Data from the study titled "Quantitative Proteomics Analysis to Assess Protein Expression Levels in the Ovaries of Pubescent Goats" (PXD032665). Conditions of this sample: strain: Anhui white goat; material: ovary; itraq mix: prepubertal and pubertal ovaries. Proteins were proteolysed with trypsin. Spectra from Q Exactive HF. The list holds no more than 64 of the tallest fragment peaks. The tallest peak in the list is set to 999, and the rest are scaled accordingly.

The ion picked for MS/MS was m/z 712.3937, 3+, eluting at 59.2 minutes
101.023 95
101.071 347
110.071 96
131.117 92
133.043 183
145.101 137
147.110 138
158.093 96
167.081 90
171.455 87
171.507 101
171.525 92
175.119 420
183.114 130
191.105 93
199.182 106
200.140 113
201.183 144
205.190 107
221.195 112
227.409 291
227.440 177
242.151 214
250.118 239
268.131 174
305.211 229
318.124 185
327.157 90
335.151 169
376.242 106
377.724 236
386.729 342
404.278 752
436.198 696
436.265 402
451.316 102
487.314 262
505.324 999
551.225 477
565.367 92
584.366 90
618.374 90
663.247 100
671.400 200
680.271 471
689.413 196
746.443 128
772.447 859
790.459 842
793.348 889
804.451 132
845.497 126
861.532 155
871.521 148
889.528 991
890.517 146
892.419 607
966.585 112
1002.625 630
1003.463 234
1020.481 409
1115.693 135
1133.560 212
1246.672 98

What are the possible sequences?
#1 [iTRAQ8plex]-VTPSTVLLQVLEDTC[Carbamidomethyl]R (very high)

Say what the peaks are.
101.071	Imm-Q
133.043	Imm-C(cam)
158.093	y1-NH3
175.119	y1
242.151	internal-LQ
305.211	tag ion
318.124	y2-NH3
335.151	y2
404.278	b1
436.198	y3
487.314	b2-H2O
505.324	b2
551.225	y4
584.366	b3-H2O
663.247	y5-NH3
671.400	b4-H2O
680.271	y5
689.413	b4
772.447	b5-H2O
790.459	b5
793.348	y6
861.532	a6
871.521	b6-H2O
889.528	b6
892.419	y7
1002.625	b7
1003.463	y8-NH3
1020.481	y8
1115.693	b8
1133.560	y9

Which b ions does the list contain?
b1, b2, b4, b5, b6, b7 and b8.